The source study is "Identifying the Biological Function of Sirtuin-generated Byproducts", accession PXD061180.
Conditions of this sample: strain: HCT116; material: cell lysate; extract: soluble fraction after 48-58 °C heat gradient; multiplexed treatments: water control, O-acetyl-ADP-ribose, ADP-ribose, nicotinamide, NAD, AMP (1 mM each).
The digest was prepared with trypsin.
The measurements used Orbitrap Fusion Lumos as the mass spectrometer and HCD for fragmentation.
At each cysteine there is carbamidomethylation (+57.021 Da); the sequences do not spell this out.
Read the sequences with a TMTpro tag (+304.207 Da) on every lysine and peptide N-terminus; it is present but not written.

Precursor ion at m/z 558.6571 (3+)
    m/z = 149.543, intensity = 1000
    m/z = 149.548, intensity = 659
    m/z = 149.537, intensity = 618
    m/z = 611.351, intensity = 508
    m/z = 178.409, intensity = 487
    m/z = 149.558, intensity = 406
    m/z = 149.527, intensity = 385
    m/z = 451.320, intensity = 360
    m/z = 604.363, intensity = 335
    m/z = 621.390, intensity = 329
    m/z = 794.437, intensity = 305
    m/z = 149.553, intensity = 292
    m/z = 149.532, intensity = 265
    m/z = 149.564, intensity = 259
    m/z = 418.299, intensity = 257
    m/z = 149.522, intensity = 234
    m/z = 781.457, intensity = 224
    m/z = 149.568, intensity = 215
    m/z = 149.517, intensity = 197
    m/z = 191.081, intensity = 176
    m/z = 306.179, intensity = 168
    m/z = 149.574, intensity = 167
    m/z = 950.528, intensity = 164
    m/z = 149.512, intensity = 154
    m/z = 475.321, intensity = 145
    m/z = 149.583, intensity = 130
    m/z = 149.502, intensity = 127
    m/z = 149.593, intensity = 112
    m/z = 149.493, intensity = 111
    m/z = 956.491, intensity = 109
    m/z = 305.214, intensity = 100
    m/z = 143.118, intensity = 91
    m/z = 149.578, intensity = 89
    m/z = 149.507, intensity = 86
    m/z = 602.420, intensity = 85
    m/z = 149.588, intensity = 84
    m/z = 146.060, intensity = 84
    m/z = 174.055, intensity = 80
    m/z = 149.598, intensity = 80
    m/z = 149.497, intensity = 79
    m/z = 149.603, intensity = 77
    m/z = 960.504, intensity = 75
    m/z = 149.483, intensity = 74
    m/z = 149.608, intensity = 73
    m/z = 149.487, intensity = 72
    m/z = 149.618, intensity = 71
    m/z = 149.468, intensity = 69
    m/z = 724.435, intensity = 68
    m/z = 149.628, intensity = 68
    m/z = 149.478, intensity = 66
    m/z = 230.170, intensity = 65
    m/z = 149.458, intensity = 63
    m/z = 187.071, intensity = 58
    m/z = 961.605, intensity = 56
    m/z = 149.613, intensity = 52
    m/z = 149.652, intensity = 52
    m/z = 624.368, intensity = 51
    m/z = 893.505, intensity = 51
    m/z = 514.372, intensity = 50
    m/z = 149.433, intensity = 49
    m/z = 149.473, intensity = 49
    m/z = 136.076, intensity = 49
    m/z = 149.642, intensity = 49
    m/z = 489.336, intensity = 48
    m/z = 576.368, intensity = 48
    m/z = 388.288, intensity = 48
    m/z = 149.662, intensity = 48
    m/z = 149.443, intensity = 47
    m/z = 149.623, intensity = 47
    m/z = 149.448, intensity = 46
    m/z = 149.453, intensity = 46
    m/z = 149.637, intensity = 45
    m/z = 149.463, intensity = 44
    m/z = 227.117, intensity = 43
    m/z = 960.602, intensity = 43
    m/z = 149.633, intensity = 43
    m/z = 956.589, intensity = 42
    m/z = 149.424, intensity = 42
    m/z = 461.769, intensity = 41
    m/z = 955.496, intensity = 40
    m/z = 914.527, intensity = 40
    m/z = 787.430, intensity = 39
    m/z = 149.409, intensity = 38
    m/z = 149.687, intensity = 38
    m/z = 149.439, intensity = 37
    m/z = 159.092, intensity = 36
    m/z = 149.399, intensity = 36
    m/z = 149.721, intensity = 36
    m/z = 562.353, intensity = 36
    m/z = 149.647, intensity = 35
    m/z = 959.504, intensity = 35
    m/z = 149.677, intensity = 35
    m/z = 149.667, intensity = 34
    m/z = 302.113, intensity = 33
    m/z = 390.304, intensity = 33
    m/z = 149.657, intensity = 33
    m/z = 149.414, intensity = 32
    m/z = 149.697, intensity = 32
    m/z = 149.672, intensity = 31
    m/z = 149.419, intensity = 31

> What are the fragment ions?
451.320 is y1+ +K, 611.351 is y2+ +C, 306.179 is y2++, 724.435 is y3+ +L, 781.457 is y4+ +G, 418.299 is b1+ +L, 475.321 is b2+ +G, 604.363 is b3+ +E, 794.437 is b4+ +W[+3.9949], 893.505 is b5+ +V, 950.528 is b6+ +G, 390.304 is a1+, 576.368 is a3+, 159.092 is immonium W, 305.214 is whole tag

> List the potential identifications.
1) LGEW[+3.9949]VGLCK | 90%

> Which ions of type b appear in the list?
b1, b2, b3, b4, b5 and b6.

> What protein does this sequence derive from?
Small ribosomal subunit protein eS12 (RPS12, P25398), residues 85 to 93.

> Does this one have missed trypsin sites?
No site was missed.